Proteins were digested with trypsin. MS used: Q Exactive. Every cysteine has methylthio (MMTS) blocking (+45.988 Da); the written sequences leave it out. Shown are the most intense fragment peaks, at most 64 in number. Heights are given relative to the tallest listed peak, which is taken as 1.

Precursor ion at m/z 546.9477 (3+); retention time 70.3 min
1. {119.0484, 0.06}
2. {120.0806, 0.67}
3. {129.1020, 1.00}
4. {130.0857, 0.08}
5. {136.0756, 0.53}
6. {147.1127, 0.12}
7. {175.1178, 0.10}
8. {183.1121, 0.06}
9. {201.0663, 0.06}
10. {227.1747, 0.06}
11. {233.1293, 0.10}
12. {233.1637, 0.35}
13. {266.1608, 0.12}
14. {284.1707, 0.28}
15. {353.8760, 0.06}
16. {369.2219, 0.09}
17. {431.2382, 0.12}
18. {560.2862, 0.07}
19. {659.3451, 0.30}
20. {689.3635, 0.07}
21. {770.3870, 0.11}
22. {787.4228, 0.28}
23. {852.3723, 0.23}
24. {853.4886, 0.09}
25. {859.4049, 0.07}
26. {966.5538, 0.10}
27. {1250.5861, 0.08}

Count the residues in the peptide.
13 residues in total.

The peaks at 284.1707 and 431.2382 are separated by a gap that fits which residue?
The spacing of 147.0675 matches phenylalanine (F), whose residue mass is 147.0684.

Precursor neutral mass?
The calculation (m/z − 1.00728) × 3 returns 1637.821 Da.

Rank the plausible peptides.
- IFKDQGYQVEFHK 99%

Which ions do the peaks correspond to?
120.0806 F immonium, 129.1020 y1-H2O, 130.0857 y1-NH3, 136.0756 Y immonium, 147.1127 y1, 233.1637 a2, 266.1608 y2-H2O, 284.1707 y2, 431.2382 y3, 560.2862 y4, 659.3451 y5, 689.3635 b6, 770.3870 y6-NH3, 787.4228 y6, 1250.5861 y10

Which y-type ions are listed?
y1, y2, y3, y4, y5, y6 and y10.